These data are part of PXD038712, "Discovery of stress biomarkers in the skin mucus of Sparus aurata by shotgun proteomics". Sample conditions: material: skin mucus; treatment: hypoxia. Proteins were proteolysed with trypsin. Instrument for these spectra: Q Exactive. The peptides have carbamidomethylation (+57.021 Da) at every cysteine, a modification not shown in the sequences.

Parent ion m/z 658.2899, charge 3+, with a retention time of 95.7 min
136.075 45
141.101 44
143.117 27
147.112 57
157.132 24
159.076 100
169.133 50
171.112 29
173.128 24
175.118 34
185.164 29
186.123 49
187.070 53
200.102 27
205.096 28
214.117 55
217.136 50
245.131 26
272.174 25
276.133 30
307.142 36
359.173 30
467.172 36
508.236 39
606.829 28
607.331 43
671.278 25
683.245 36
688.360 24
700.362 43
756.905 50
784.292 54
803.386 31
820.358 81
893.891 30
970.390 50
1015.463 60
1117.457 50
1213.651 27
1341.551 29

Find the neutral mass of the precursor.
Neutral mass: 1971.848 Da; formula: (m/z − 1.00728) × 3.

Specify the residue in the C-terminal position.
K (lysine).

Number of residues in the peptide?
18 residues in total.

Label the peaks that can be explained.
147.112 -> y1, 307.142 -> y2, 467.172 -> y3, 683.245 -> y5, 784.292 -> y6, 970.390 -> y8, 1117.457 -> y9, 1341.551 -> y11, 671.278 -> y11²⁺, 820.358 -> y15²⁺, 893.891 -> y16²⁺, 187.070 -> b2, 159.076 -> a2, 200.102 -> GAA internal, 276.133 -> AFG internal

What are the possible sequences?
#1 DAFGAAVSHFSVTSECCK, almost certain, 99%

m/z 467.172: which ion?
The peak at m/z 467.172 is assigned to y3, which represents the last 3 residues (CCK), charge 1+.

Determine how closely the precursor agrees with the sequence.
The calculated m/z equals 658.2891; accordingly, the error equals +1.2 ppm.

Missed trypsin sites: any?
No, none.